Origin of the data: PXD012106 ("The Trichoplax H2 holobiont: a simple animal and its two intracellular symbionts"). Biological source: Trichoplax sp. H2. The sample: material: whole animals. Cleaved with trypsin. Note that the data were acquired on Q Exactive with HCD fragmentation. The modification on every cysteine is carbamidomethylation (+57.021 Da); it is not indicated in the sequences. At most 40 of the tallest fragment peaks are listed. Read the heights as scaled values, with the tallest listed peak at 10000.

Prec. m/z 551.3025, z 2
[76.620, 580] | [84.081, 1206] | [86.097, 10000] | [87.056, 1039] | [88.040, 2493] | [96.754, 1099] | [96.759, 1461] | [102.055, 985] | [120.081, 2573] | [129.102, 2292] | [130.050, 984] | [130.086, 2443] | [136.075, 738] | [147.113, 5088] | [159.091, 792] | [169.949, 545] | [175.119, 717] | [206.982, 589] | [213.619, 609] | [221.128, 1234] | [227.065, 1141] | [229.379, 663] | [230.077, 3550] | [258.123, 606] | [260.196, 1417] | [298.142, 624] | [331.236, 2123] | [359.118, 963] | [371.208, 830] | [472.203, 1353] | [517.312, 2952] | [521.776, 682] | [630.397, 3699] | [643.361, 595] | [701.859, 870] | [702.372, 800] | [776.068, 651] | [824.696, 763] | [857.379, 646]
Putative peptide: (ac)-SDNLIWAIK (confidence 99%)
PTMs: acetylation on the N-terminus | Precursor mass error: +3.5 ppm | Order taken from the database: D2-N3
Labelled peaks: 147.11 y1, 260.20 y2, 331.24 y3, 517.31 y4, 630.40 y5, 130.05 b1, 359.12 b3, 472.20 b4, 129.10 y1-H2O, 130.09 y1-NH3, 227.07 b2-H2O, 102.06 a1, 230.08 internal-DN, 258.12 internal-WA, 371.21 internal-IWA, 84.08 imm(K-NH3), 86.10 imm(L/I), 87.06 imm(N), 88.04 imm(D), 159.09 imm(W)